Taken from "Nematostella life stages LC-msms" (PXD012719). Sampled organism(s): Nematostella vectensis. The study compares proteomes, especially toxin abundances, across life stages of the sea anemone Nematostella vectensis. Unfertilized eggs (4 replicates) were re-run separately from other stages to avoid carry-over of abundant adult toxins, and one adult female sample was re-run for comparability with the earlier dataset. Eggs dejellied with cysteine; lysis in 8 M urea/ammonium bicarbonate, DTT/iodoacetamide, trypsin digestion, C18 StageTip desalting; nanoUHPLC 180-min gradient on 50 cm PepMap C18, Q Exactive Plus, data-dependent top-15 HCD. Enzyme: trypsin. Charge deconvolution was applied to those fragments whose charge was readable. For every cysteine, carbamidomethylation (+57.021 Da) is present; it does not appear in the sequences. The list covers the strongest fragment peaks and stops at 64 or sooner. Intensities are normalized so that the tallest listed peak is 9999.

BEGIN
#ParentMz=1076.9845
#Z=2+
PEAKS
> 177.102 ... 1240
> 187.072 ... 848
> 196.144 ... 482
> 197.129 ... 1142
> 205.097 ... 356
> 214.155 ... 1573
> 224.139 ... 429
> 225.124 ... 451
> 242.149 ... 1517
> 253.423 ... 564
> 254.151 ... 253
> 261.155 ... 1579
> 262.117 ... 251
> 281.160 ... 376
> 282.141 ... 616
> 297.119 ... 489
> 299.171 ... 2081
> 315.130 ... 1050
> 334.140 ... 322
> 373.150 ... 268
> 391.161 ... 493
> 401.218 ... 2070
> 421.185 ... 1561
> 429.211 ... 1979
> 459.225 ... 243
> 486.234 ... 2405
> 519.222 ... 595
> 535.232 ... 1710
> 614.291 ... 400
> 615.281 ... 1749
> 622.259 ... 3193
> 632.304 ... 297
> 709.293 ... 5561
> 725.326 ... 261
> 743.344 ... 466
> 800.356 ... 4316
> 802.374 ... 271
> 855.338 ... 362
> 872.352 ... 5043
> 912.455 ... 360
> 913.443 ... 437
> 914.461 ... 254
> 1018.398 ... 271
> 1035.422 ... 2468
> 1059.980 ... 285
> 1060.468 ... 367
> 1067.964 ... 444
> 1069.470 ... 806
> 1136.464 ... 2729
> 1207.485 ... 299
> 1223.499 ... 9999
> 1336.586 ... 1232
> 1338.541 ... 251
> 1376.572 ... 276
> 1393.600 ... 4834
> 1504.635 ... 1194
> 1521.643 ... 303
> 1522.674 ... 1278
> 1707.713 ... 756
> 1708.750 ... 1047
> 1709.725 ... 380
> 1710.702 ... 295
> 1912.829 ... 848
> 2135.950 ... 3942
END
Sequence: QLGFGEQGISTYYSSNCNK
Confidence: near certain
Lower-ranked matches: -
Mods: only the fixed ones
Explained intensity: 79%
Bonds covered: 15 of 18
From protein: Dipeptidyl peptidase 3 (dpp3, A7RZW4)
Position in protein: 167-185
Fragment assignments:
1223.499,y10
709.293,y6
872.352,y7
1393.600,y12
800.356,b8-NH3
622.259,y5
1136.464,y9
1035.422,y8
486.234,b5-NH3
299.171,b3
429.211,b4-NH3
615.281,b6-NH3
535.232,y4
261.155,y2
214.155,a2
421.185,y3
242.149,b2
177.102,internal-GF-CO
1336.586,y11
1504.635,y13-NH3
315.130,internal-GEQ
187.072,internal-GE
1707.713,y15
282.141,b3-NH3
391.161,internal-GFGE
297.119,internal-GEQ-H2O
225.124,b2-NH3
913.443,b9-NH3
224.139,b2-H2O
614.291,b6-H2O
281.160,b3-H2O
855.338,y7-NH3
912.455,b9-H2O
205.097,internal-GF
334.140,internal-FGE
632.304,b6
1376.572,y12-NH3
1018.398,y8-NH3
262.117,internal-GFG